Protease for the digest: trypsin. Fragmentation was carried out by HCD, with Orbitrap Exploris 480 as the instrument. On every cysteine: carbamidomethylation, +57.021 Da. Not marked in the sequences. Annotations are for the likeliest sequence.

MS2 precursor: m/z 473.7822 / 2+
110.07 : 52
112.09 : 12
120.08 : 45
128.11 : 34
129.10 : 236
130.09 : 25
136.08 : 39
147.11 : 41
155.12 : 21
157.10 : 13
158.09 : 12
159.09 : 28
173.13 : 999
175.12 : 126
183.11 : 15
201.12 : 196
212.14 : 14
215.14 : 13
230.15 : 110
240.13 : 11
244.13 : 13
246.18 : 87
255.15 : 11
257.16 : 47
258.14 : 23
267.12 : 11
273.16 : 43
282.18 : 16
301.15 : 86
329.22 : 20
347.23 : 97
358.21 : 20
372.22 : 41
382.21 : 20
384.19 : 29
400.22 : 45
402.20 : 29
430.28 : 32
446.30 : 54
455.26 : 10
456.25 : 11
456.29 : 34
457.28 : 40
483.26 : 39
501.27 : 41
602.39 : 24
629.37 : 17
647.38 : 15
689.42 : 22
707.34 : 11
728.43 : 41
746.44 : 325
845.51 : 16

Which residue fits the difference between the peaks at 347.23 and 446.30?
The gap comes to 99.07. The residue that fits is valine (V), residue mass 99.07.

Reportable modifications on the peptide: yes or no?
No, none to report.

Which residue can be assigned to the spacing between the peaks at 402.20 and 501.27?
The gap equals 99.07 and corresponds to valine (V), which has a residue mass of 99.07.

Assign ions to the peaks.
y2 at 246.18, y3 at 347.23, y4 at 446.30, y6 at 602.39, y7 at 689.42, y8 at 746.44, y9 at 845.51, b2 at 201.12, b3 at 258.14, b5 at 402.20, b6 at 501.27, y3-H2O at 329.22, y8-H2O at 728.43, b2-H2O at 183.11, b3-H2O at 240.13, b5-H2O at 384.19, b6-H2O at 483.26, a2 at 173.13, a3 at 230.15, internal-VG-CO at 129.10, internal-VG at 157.10, internal-VGS at 244.13, internal-VGSG at 301.15

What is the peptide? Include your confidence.
TVGSGVVTKV
Assignment confidence: 0.99

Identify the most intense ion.
The peak at m/z 173.13 is the ion a2, which here means the first 2 residues (TV), charge 1+, minus CO.